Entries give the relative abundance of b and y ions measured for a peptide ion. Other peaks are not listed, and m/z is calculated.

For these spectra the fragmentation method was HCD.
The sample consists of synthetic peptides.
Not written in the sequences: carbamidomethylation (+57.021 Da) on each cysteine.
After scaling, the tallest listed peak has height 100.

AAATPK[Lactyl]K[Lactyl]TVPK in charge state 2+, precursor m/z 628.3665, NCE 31
- 143.081;74 b2
- 147.113;14 y1
- 214.119;54 b3
- 244.166;74 y2
- 315.166;33 b4
- 343.234;7 y3
- 412.219;2 b5
- 422.761;2 y6^2+
- 444.282;7 y4
- 457.253;1 b8^2+
- 471.287;100 y7^2+
- 521.811;27 y8^2+
- 612.335;1 b6
- 644.398;14 y5
- 844.514;8 y6
- 913.499;1 b8
- 941.567;100 y7
- 1012.567;1 b9
- 1042.614;16 y8
- 1109.620;1 b10
- 1113.651;7 y9
- 1184.688;1 y10

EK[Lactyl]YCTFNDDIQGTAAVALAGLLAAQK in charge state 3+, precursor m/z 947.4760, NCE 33
- 147.113;18 y1
- 275.171;16 y2
- 330.166;38 b2
- 346.208;37 y3
- 417.246;60 y4
- 493.229;22 b3
- 530.330;29 y5
- 643.414;17 y6
- 700.435;100 y7
- 771.472;69 y8
- 772.322;5 b12^2+
- 884.556;51 y9
- 955.594;73 y10
- 1054.662;32 y11
- 1125.699;35 y12
- 1196.736;14 y13
- 1297.784;5 y14
- 1354.805;16 y15
- 1482.864;4 y16
- 1543.637;6 b12

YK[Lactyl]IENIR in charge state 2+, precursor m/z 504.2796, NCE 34
- 175.119;9 y1
- 288.203;3 y2
- 364.187;16 b2
- 402.246;10 y3
- 422.748;4 y6^2+
- 477.271;2 b3
- 531.289;30 y4
- 606.313;1 b4
- 644.373;100 y5
- 844.489;29 y6